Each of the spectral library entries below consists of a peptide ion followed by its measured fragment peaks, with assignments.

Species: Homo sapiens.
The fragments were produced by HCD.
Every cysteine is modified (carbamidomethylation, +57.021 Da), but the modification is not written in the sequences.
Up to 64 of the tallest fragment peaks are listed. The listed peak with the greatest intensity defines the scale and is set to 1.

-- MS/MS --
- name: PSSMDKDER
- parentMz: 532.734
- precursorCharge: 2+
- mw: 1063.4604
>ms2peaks
304.159/1.000 = y2
175.118/0.282 = y1
967.414/0.209 = y8
174.065/0.191
547.277/0.165 = y4
157.096/0.152 = a2
129.102/0.139
880.381/0.125 = y7
185.091/0.099 = b2
662.307/0.086 = y5
748.357/0.072
167.080/0.049 = b2-H2O
518.187/0.049 = b5
298.116/0.048
254.112/0.046 = b3-H2O
116.070/0.042
226.117/0.042
272.123/0.040 = b3
743.297/0.038 = b7-H2O
793.342/0.038 = y6
664.262/0.036
221.083/0.033
932.384/0.030
143.081/0.029
731.343/0.027
620.311/0.027
239.094/0.027
315.143/0.025
139.086/0.025
1029.292/0.024
244.127/0.023 = a3
460.297/0.023
115.086/0.022
185.034/0.019
110.664/0.019
326.166/0.019
182.067/0.018
110.672/0.018
121.366/0.015
157.107/0.015 = y1-H2O
171.058/0.015
153.747/0.014
140.081/0.014
137.829/0.014
163.629/0.013
124.841/0.012
129.094/0.011
Estimated confidence: 99%

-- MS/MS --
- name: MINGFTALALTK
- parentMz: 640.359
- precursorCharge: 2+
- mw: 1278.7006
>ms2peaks
217.138/1.000 = a2
172.116/0.479
717.454/0.218 = y7
1035.587/0.210 = y10
245.133/0.133 = b2
432.283/0.123 = y4
616.405/0.106 = y6
248.161/0.099 = y2
921.544/0.097 = y9
319.141/0.089 = internal-NGF
545.368/0.088 = y5
361.246/0.078 = y3
120.082/0.062 = F immonium
658.324/0.062
864.522/0.056 = y8
1018.565/0.056 = y10-NH3
357.214/0.045 = internal-TALA
587.286/0.038
147.113/0.036 = y1
359.174/0.036 = b3
387.205/0.036
172.073/0.036 = internal-NG
474.201/0.036
228.135/0.034 = internal-IN
456.189/0.034
286.178/0.032 = internal-TAL
339.204/0.031
129.103/0.031 = y1-H2O
569.274/0.029
230.151/0.025 = y2-H2O
185.129/0.025 = internal-AL
302.115/0.025
657.335/0.023
256.167/0.023 = internal-ALA
543.295/0.023
143.118/0.023
385.151/0.022
675.346/0.022
470.300/0.022
561.307/0.022
1017.579/0.021 = y10-H2O
319.184/0.021
771.411/0.021
1000.555/0.021
545.242/0.021
130.087/0.020 = y1-NH3
428.194/0.019
452.287/0.019
274.119/0.019
347.180/0.018
403.160/0.018
124.113/0.017
268.167/0.016 = internal-TAL-H2O
169.134/0.016
416.198/0.016 = b4
285.157/0.016 = internal-ING
541.280/0.015
313.152/0.015
260.104/0.015
931.528/0.015
699.448/0.014 = y7-H2O
473.213/0.014
630.328/0.014
206.101/0.014
Estimated confidence: 99%

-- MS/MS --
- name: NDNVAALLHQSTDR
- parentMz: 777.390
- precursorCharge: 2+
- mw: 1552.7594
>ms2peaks
1111.589/1.000 = y10
743.347/0.783 = y6
230.078/0.701 = b2
344.121/0.647 = b3
1040.554/0.624 = y9
856.434/0.609 = y7
110.072/0.550 = H immonium
1112.610/0.500
201.124/0.476
969.513/0.427 = y8
175.119/0.422 = y1
129.103/0.410
173.129/0.400
973.468/0.377
443.190/0.328 = b4
475.253/0.311
972.479/0.291
1121.491/0.281
606.288/0.274 = y5
651.363/0.217
1060.517/0.215
136.076/0.213
478.226/0.204 = y4
1076.533/0.202
364.235/0.199 = internal-LLH
1090.530/0.195
120.082/0.128
158.093/0.113 = y1-NH3
390.210/0.112
213.051/0.111 = b2-NH3
187.109/0.108
398.169/0.108
747.361/0.101
415.195/0.098 = a4
681.319/0.091 = b7-NH3
937.482/0.088
130.087/0.087
662.856/0.087 = y12^2
229.118/0.087
1210.647/0.086 = y11
970.505/0.085
1089.536/0.083
568.247/0.081
585.268/0.080 = b6
1189.605/0.078
768.882/0.078 = precursor-NH3^2
202.083/0.077 = a2
1113.565/0.076
327.095/0.075 = b3-NH3
631.821/0.075
274.187/0.073
1072.533/0.072
589.265/0.072 = y5-NH3
664.286/0.071
497.203/0.071 = b5-NH3
1123.842/0.070
330.167/0.069
244.168/0.068
326.209/0.067
551.211/0.066
110.066/0.065
324.147/0.064
326.109/0.064 = b3-H2O
355.161/0.064
Estimated confidence: 99%